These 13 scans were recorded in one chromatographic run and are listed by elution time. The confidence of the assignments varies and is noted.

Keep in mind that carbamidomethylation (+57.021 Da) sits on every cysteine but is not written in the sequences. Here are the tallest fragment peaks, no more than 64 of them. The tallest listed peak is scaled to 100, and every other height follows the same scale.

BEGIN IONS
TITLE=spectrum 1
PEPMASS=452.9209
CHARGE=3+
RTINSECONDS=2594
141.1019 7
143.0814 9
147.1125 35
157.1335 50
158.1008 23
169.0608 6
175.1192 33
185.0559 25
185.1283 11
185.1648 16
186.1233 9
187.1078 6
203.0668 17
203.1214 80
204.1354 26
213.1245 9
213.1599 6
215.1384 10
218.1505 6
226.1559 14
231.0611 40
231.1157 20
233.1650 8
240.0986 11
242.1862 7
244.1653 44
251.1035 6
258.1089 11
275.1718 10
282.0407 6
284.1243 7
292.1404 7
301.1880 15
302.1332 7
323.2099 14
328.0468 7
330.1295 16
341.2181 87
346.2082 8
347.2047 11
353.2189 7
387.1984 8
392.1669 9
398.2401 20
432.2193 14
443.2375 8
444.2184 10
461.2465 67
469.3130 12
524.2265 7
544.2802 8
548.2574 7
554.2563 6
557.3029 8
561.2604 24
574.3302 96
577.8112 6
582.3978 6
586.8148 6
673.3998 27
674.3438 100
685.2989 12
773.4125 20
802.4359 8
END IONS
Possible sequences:
- AIEQLKEQAAAGK, probability 0.99
Matched peaks: y1 at 147.1125, a2 at 157.1335, b2 at 185.1283, y2-H2O at 186.1233, y2-NH3 at 187.1078, y2 at 204.1354, y3 at 275.1718, y4 at 346.2082, y11-H2O^2 at 577.8112, y11^2 at 586.8148, y7 at 674.3438, y8 at 802.4359
Probably mixed in: DDVLNTAR, charge 2, m/z 452.23; its peaks: y1 at 175.1192, b2 at 231.0611, b3 at 330.1295, y3 at 347.2047, y4 at 461.2465, y5 at 574.3302, y6 at 673.3998

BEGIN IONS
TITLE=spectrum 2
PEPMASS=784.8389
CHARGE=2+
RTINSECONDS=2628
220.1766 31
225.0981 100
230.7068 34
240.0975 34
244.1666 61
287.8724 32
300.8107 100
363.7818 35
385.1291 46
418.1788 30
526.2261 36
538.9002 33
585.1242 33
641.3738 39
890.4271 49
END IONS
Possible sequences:
- SHCFTQAM(+15.99)MSQPK, probability 0.60
- SHCFTQAMM(+15.99)SQPK, probability 0.30
Matched peaks (best match): b2 at 225.0981, y2 at 244.1666, b3 at 385.1291

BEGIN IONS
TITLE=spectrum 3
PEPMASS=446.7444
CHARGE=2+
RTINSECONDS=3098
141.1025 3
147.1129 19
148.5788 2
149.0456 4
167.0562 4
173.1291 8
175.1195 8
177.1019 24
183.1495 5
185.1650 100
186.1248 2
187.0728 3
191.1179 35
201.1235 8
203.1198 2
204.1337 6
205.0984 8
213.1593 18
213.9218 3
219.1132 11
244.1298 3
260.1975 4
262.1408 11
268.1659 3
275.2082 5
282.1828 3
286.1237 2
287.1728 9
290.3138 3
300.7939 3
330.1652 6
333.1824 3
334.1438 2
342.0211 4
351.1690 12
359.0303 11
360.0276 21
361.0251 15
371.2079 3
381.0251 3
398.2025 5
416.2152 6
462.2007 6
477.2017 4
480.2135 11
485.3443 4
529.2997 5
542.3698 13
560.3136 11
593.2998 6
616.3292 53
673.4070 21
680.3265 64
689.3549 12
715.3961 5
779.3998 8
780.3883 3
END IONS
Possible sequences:
- LVSLEM(+15.99)GK, probability 0.99
Matched peaks: y1 at 147.1129, int SL-CO at 173.1291, a2 at 185.1650, y2-H2O at 186.1248, int SL at 201.1235, y2 at 204.1337, b2 at 213.1593, b3-H2O at 282.1828, y3-CH4SO at 287.1728, int SLE at 330.1652, y3-NH3 at 334.1438, y3 at 351.1690, y4-CH4SO at 416.2152, y4-H2O at 462.2007, int SLEM(+15.99) at 477.2017, y4 at 480.2135, y5-CH4SO at 529.2997, y5 at 593.2998, y6-CH4SO at 616.3292, y6 at 680.3265, b6 at 689.3549, y7-CH4SO at 715.3961, y7 at 779.3998

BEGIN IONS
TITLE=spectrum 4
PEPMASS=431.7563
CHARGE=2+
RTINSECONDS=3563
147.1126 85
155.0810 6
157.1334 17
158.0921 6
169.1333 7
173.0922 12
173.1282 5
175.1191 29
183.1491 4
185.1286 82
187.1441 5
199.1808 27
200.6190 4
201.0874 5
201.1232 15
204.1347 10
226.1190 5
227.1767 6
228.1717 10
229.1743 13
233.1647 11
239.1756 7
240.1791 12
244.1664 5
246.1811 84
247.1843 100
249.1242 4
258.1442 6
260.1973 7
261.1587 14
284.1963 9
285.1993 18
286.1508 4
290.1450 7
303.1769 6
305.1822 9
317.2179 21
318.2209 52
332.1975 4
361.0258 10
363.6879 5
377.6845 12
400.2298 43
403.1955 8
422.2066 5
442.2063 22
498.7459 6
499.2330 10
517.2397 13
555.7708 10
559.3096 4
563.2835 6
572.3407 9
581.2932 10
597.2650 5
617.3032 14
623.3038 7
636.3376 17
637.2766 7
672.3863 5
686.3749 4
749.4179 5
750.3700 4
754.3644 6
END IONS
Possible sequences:
- LLTLM(+15.99)QK, probability 0.30
- LIDKM(+15.99)VK, probability 0.20
Matched peaks (best match): y1 at 147.1126, a2 at 199.1808, b2 at 227.1767, y2-NH3 at 258.1442, y3 at 422.2066, y5-CH4SO at 572.3407, y5 at 636.3376, y6 at 749.4179

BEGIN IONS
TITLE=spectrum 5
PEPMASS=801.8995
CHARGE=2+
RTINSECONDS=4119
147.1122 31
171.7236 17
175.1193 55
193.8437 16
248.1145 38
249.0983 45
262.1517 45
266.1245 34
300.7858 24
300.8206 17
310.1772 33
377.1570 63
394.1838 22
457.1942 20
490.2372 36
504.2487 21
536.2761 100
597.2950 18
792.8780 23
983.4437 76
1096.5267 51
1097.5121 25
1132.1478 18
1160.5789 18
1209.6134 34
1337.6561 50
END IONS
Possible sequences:
- QHQLITVTMSSDSR, probability 0.90
Matched peaks: y1 at 175.1193, b2-H2O at 248.1145, b2-NH3 at 249.0983, y2 at 262.1517, b2 at 266.1245, b3-NH3 at 377.1570, b3 at 394.1838, b4-NH3 at 490.2372, y9 at 983.4437, y10 at 1096.5267, y11 at 1209.6134, y12 at 1337.6561

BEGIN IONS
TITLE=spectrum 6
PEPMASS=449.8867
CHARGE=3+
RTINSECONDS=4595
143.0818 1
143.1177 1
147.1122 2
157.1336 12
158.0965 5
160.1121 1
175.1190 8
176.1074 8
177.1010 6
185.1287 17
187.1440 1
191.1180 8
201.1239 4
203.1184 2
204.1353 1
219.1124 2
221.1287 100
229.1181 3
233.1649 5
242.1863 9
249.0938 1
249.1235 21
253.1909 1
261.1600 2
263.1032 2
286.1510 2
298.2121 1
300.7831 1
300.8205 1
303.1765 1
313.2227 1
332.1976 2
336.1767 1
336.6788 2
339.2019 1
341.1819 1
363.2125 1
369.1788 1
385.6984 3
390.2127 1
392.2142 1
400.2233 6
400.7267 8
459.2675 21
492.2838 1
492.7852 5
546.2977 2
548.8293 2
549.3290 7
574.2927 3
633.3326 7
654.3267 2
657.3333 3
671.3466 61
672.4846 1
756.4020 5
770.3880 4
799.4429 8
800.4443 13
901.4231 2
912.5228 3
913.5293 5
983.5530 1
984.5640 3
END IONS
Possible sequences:
- AFDLMHSGNSIR, probability 0.90
Matched peaks: y1 at 175.1190, a2 at 191.1180, b2 at 219.1124, y7^2 at 385.6984, y5 at 546.2977, y6 at 633.3326, y7 at 770.3880, y8 at 901.4231

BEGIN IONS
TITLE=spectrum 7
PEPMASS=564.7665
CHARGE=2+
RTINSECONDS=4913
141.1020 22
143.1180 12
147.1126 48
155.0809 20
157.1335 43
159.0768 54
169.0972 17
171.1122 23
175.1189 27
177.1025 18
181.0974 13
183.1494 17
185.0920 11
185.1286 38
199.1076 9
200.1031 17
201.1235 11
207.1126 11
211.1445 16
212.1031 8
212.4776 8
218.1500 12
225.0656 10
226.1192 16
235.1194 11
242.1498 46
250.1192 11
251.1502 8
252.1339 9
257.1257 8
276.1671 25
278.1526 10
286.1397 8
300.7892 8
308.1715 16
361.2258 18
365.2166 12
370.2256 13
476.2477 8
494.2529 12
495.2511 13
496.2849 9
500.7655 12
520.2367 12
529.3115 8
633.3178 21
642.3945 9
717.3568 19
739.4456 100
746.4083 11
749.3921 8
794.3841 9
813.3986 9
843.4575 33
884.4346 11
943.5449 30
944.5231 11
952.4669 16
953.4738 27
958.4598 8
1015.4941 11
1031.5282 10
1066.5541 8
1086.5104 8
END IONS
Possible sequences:
- M(+15.99)PAAFM(+15.99)GMLK, probability 0.50
- M(+15.99)PAAFMGM(+15.99)LK, probability 0.40
Matched peaks (best match): y1 at 147.1126, b2-CH4SO at 181.0974, b3-CH4SO at 252.1339, y7 at 813.3986, y8 at 884.4346
Probably mixed in: IGDPLLEDTR, charge 2, m/z 564.80; its peaks: b2 at 171.1122, y1 at 175.1189, y2 at 276.1671, b3 at 286.1397, y4 at 520.2367, y5 at 633.3178, y6 at 746.4083, y7 at 843.4575

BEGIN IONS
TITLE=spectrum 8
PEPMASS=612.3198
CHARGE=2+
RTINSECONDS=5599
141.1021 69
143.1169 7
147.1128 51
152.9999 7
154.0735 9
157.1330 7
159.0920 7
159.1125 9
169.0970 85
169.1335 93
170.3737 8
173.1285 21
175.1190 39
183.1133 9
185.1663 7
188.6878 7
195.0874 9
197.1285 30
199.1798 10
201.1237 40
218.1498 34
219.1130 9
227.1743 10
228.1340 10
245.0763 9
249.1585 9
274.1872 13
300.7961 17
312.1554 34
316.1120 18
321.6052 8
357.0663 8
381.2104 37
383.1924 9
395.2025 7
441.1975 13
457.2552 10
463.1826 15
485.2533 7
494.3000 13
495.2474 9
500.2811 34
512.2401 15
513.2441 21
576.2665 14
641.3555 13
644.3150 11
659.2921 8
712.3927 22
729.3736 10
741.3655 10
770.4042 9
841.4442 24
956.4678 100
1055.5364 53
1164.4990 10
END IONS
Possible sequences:
- APVDEAFLYAK, probability 0.99
Matched peaks: a2 at 141.1021, y1 at 147.1128, b2 at 169.0970, int PV-CO at 169.1335, int PV at 197.1285, y2-NH3 at 201.1237, y2 at 218.1498, int AF at 219.1130, int DE at 245.0763, int PVD at 312.1554, int DEA at 316.1120, y3 at 381.2104, b4 at 383.1924, int PVDE at 441.1975, int DEAF at 463.1826, y4 at 494.3000, b5 at 512.2401, y5 at 641.3555, y6 at 712.3927, y7 at 841.4442, y8 at 956.4678, y9 at 1055.5364

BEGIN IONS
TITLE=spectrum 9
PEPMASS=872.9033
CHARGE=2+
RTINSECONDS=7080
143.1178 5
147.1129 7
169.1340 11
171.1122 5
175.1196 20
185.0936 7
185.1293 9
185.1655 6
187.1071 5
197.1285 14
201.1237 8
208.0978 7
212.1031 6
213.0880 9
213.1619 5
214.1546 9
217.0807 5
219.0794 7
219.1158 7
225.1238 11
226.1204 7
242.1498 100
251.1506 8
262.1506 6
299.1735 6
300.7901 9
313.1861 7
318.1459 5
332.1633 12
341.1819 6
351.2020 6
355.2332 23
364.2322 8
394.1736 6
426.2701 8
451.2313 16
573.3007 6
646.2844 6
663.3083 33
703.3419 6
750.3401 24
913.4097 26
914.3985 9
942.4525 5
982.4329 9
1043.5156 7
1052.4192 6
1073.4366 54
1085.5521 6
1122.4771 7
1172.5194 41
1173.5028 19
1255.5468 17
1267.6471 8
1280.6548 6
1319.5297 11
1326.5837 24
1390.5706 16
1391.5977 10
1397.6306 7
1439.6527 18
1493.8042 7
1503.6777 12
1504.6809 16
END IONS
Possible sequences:
- LQLAM(+15.99)VCYSPDFER, probability 0.99
Matched peaks: y1 at 175.1196, int SP at 185.0936, int LA at 185.1293, int PD at 213.0880, a2 at 214.1546, int AM(+15.99) at 219.0794, b2-NH3 at 225.1238, b2 at 242.1498, int QLA at 313.1861, int AM(+15.99)V at 318.1459, int LAM(+15.99) at 332.1633, b3 at 355.2332, b4 at 426.2701, y3 at 451.2313, b5 at 573.3007, y5-NH3 at 646.2844, y5 at 663.3083, y6 at 750.3401, y7 at 913.4097, y8 at 1073.4366, y9 at 1172.5194, y10-CH4SO at 1255.5468, y10 at 1319.5297, y11-CH4SO at 1326.5837, y11 at 1390.5706, y12-CH4SO at 1439.6527, y12 at 1503.6777, y12 isotope at 1504.6809

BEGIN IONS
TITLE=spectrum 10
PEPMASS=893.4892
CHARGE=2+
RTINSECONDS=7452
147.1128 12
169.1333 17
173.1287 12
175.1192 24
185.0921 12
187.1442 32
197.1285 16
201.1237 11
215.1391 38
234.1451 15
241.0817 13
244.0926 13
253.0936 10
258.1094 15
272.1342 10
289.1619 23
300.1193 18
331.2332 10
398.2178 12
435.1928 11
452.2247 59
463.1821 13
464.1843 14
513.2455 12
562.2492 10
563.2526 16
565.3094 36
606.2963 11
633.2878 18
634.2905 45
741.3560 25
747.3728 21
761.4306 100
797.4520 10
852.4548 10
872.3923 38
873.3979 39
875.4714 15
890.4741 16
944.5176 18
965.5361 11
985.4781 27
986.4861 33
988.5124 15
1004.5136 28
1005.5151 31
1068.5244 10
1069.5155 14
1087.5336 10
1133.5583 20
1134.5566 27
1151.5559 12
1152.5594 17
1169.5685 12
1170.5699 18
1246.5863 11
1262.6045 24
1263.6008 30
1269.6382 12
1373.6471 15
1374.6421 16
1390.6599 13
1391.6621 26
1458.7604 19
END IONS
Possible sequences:
- TLISENAIFHVDLVSK, probability 0.90
Matched peaks: y1 at 147.1128, a2 at 187.1442, b2-H2O at 197.1285, b2 at 215.1391, y2 at 234.1451, y7 at 797.4520, y8 at 944.5176, y13 at 1458.7604
Probably mixed in: IFHDLDMLTTVQEENEPVIYNR, charge 3, m/z 892.77; its peaks: y1 at 175.1192, y2 at 289.1619, b3 at 398.2178, y3 at 452.2247, b4 at 513.2455, y4 at 565.3094, b6 at 741.3560, y6 at 761.4306, b7 at 872.3923, y7 at 890.4741, b8 at 985.4781, y8 at 1004.5136, y9 at 1133.5583, y10 at 1262.6045, y11 at 1390.6599

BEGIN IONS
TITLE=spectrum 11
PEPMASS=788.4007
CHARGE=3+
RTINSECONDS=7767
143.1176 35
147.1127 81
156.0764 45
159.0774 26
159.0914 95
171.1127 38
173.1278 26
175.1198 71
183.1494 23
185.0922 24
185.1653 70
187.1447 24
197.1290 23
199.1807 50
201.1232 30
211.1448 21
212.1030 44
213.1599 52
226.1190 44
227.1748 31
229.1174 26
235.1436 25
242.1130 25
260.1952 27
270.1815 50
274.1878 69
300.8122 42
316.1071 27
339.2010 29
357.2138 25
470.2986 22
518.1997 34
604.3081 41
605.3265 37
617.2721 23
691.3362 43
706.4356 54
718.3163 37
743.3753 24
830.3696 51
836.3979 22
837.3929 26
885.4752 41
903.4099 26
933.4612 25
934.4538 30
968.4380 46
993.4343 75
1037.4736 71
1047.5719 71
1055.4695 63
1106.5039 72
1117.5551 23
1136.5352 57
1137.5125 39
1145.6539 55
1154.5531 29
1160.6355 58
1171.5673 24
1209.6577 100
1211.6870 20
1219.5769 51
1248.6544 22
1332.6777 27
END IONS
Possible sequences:
- (-17.03)-QIIHESYNSVPNLHDIM(+15.99)LLK, probability 0.90
Matched peaks: y1 at 147.1127, y3^2 at 187.1447, a2 at 197.1290, y2 at 260.1952, b5 at 604.3081, y10^2 at 605.3265, b6 at 691.3362, b7-H2O at 836.3979, b7-NH3 at 837.3929, y7 at 885.4752, b8 at 968.4380, b9-H2O at 1037.4736, b9 at 1055.4695, b10-H2O at 1136.5352, b10-NH3 at 1137.5125, y10-CH4SO at 1145.6539, b10 at 1154.5531, y10 at 1209.6577

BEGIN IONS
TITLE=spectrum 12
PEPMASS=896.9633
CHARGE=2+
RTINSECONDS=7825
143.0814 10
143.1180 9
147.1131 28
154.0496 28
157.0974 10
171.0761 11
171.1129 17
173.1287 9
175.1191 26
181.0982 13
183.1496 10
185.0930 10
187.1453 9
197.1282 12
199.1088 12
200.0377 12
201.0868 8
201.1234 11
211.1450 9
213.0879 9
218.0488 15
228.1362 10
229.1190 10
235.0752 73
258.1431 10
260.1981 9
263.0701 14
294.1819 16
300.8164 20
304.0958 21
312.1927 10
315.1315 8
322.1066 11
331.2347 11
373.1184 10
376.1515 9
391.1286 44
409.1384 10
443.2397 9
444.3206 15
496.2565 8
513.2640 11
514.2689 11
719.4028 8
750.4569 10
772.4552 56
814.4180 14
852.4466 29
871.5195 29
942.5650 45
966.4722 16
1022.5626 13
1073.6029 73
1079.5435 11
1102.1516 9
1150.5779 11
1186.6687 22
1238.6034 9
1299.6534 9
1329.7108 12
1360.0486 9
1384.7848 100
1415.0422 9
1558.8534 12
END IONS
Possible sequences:
- SM(+15.99)SSPTIMAVGAAELALK, probability 0.99
Matched peaks: int AA at 143.0814, int AV-CO at 143.1180, y1 at 147.1131, int VG at 157.0974, b2-CH4SO at 171.0761, int AV at 171.1129, int PT-H2O at 181.0982, int SP at 185.0930, int PT at 199.1088, int AE at 201.0868, int AVG at 228.1362, b2 at 235.0752, y2 at 260.1981, int PTI-H2O at 294.1819, b3-H2O at 304.0958, int PTI at 312.1927, b3 at 322.1066, y3 at 331.2347, b4-H2O at 391.1286, b4 at 409.1384, y4 at 444.3206, int PTIMA at 514.2689, y8 at 772.4552, y9 at 871.5195, y10 at 942.5650, y11 at 1073.6029, y14 at 1384.7848, y16 at 1558.8534

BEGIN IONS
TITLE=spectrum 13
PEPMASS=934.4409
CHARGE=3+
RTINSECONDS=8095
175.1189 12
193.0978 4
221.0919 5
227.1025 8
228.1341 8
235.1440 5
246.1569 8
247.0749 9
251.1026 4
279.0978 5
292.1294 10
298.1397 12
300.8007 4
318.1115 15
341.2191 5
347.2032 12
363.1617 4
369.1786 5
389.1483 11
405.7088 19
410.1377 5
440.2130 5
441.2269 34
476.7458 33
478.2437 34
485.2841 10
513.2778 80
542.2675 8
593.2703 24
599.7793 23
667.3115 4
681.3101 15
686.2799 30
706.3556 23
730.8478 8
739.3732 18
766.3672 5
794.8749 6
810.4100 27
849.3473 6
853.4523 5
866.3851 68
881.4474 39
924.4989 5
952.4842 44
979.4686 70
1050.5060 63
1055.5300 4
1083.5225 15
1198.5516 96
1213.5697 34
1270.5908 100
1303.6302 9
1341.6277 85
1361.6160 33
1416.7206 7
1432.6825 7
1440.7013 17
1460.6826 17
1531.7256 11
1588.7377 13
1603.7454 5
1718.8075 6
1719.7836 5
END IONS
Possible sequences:
- RGEAVPEAAAMDYVAGYALCLDMTAR, probability 0.99
Matched peaks: y1 at 175.1189, int GY-CO at 193.0978, int GY at 221.0919, int PE at 227.1025, int VAG at 228.1341, y2 at 246.1569, int MD at 247.0749, int DY-CO at 251.1026, int DY at 279.0978, int AGY at 292.1294, int PEA at 298.1397, int AMD at 318.1115, y3 at 347.2032, int PEAA at 369.1786, int CLD at 389.1483, b8^2 at 405.7088, int MDY at 410.1377, int PEAAA at 440.2130, b9^2 at 441.2269, b10^2 at 476.7458, y4 at 478.2437, a5 at 485.2841, b5 at 513.2778, b11^2 at 542.2675, y5 at 593.2703, b12^2 at 599.7793, b13^2 at 681.3101, y6 at 706.3556, b14^2 at 730.8478, b7 at 739.3732, b15^2 at 766.3672, b16^2 at 794.8749, b8 at 810.4100, a9 at 853.4523, y7 at 866.3851, b9 at 881.4474, b10 at 952.4842, y8 at 979.4686, y9 at 1050.5060, a11 at 1055.5300, b11 at 1083.5225, b12 at 1198.5516, y10 at 1213.5697, y11 at 1270.5908, y12 at 1341.6277, b13 at 1361.6160, a14 at 1432.6825, y13 at 1440.7013, b14 at 1460.6826, b15 at 1531.7256, b16 at 1588.7377

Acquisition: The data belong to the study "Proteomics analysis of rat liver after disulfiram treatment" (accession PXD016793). Species of origin: Rattus norvegicus. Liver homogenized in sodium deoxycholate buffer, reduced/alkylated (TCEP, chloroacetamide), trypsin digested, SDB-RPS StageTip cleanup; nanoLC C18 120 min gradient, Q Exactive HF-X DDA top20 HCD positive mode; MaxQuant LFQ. Recorded for this sample: strain: Sprague-Dawley; material: liver; treatment: none (standard diet alone); dose: 0 mg/kg body weight; medium: standard diet; time: 12 weeks. Cleavage enzyme: trypsin. Method used for fragmentation: HCD.